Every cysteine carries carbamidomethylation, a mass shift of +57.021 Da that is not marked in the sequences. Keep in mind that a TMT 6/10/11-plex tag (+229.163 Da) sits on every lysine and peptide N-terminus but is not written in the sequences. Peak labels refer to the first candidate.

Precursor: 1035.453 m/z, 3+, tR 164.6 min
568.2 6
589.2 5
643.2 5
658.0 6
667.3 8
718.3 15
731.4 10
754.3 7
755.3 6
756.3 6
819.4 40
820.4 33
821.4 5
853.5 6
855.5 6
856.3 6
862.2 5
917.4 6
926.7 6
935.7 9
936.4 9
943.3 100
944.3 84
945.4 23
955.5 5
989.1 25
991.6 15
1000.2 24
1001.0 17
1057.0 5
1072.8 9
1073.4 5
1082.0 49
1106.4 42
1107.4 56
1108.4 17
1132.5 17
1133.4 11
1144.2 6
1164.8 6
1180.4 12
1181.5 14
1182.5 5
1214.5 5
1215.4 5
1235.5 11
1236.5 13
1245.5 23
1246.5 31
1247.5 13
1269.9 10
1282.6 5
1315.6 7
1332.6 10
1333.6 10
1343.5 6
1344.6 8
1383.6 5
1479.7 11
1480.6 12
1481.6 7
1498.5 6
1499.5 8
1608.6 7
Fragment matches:
m/z 943.3: y7
m/z 1106.4: y8
m/z 819.4: b5
m/z 1000.2: b15^2
m/z 1245.5: b9
m/z 1132.5: b8
m/z 718.3: b4
m/z 1235.5: y9
m/z 1479.7: b11
m/z 1133.4: b8 isotope
m/z 731.4: y5 or b11-18^2
m/z 1332.6: b10
m/z 935.7: b14^2
m/z 1608.6: y12-17
m/z 568.2: y4
m/z 589.2: b3
Peptide matches:
1) ETEETPSELSFQDFEYPDYDDYR - 0.99
Calculated mass: 3103.3297 Da | Share of listed intensity explained: 35% | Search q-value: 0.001 | Species: Homo sapiens

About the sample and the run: Species of origin: Homo sapiens. The sample: run type: fraction series; strain: Jurkat; material: cells; health: T-cell acute lymphoblastic leukemia cell line; time: 4 hours; tmt channels: vehicle (DMSO) x3, ALV1 1 µM, ALV2 1 µM; fraction: 2. Protease for the digest: trypsin. The mass spectrometer used was Orbitrap Fusion Lumos, with CID as the fragmentation method. The fragment scans are low resolution (about ±0.5 m/z).